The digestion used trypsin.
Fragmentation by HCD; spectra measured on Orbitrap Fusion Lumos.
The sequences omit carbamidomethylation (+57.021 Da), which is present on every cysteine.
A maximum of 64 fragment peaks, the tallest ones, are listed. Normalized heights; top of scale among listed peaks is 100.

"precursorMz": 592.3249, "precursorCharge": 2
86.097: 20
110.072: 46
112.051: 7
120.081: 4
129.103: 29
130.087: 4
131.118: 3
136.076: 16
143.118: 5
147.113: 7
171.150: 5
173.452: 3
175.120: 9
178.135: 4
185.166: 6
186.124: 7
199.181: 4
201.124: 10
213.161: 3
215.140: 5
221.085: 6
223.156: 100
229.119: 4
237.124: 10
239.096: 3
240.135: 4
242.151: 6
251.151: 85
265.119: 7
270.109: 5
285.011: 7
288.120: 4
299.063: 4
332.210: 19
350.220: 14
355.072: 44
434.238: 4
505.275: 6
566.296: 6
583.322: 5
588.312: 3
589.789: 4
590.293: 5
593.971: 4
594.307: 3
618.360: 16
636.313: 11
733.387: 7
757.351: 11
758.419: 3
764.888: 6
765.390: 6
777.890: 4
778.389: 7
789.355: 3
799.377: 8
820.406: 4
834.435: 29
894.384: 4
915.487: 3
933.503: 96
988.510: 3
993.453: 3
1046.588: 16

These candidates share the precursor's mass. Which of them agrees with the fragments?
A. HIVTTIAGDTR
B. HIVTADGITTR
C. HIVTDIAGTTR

Answer C: HIVTDIAGTTR. Tally of matched b and y ions: 8 for A, 8 for B and 11 for C.

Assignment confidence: 99%
Fragment ions:
- 223.156: a2
- 933.503: y9
- 251.151: b2
- 110.072: imm(H)
- 834.435: y8
- 86.097: imm(L/I)
- 332.210: b3-H2O
- 618.360: y6
- 1046.588: y10
- 350.220: b3
- 201.124: int VT
- 175.120: y1
- 733.387: y7
- 505.275: y5
- 566.296: b5
- 185.166: int IV-CO
- 242.151: int IAG
- 583.322: parent-H2O^2+
- 434.238: y4
- 229.119: int DI
- 213.161: int IV
- 915.487: y9-H2O